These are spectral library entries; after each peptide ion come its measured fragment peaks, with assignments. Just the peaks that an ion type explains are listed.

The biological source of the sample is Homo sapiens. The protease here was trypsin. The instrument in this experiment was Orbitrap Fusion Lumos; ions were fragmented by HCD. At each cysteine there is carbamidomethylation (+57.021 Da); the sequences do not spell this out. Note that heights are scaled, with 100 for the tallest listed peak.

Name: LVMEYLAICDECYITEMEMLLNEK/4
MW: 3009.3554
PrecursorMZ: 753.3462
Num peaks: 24
133.042 28 imm. C(cam)
136.075 52 imm. Y
185.165 32 a2
213.158 15 b2
244.092 18 int. NE
261.090 30 int. ME
276.065 22 int. CD
390.199 60 y3
405.109 38 int. CDE
424.154 26 int. MEY
503.283 70 y4
565.138 29 int. CDEC
616.365 41 y5
636.302 29 b5
747.409 56 y6
749.387 32 b6
820.423 59 b7
858.426 17 y7-H2O
876.450 52 y7
933.511 25 b8
1007.495 49 y8
1136.530 30 y9
1237.580 100 y10
1350.665 20 y11
Estimated confidence: 0.99